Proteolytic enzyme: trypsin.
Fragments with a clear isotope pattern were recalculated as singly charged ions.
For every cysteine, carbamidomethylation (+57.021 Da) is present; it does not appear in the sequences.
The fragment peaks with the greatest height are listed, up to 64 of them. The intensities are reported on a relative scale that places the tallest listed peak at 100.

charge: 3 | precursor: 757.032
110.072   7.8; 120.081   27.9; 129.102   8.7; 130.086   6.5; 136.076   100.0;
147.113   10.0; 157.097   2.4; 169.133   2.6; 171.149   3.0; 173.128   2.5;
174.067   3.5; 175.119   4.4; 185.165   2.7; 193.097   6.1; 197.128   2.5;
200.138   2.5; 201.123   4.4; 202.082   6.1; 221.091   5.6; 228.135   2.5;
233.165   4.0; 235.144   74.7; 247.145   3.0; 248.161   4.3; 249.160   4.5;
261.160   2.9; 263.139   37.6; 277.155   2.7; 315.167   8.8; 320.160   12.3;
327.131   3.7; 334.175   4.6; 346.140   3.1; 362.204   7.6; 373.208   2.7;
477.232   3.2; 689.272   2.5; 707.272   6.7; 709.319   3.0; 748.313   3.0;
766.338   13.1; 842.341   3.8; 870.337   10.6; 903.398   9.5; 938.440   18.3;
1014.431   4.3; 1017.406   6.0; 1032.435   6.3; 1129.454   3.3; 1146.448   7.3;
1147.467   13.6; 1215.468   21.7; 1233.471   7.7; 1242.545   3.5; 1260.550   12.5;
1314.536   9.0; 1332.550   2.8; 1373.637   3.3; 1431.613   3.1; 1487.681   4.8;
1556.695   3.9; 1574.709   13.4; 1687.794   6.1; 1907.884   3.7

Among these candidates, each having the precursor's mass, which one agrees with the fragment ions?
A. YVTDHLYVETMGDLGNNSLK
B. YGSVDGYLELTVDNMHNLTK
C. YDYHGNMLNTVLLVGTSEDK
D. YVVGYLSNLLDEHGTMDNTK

Answer: D (YVVGYLSNLLDEHGTMDNTK).

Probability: 99%
Explained peaks:
immonium Y	136.076
a2	235.144
b2	263.139
y10	1147.467
y14	1574.709
y7	766.338
y11	1260.550
VGY internal	320.160
y1	147.113
y8	903.398
LSN internal	315.167
y1-H2O	129.102
immonium H	110.072
b3	362.204
y1-NH3	130.086
y9	1032.435
GY-CO internal	193.097
SN internal	202.082
y15	1687.794
GY internal	221.091
y13	1487.681
GYL internal	334.175
YL-CO internal	249.160
LS internal	201.123
y2	248.161
y9-H2O	1014.431
y14-H2O	1556.695
b17	1907.884
y11-H2O	1242.545
y10-H2O	1129.454
y12	1373.637
y4	477.232
y6	709.319
YL internal	277.155
LS-CO internal	173.128
NL-CO internal	200.138
NL internal	228.135
VG internal	157.097